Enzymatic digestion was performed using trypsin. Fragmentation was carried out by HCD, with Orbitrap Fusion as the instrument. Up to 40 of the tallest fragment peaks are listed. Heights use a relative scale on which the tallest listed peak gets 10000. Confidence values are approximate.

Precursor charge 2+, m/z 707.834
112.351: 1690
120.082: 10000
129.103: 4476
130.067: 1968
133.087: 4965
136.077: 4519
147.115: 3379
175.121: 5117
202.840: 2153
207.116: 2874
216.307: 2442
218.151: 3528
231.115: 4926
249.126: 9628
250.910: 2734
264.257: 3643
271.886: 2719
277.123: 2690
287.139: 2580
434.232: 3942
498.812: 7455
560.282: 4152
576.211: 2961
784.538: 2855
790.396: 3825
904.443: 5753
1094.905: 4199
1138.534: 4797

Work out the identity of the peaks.
120.082: immonium F; 249.126: a2; 904.443: y8; 1138.534: y10; 129.103: y1-H2O; 434.232: y4; 790.396: y7; 218.151: y2; 147.115: y1; 277.123: b2

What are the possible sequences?
EFSFNDLQSEAK
P(correct): 99%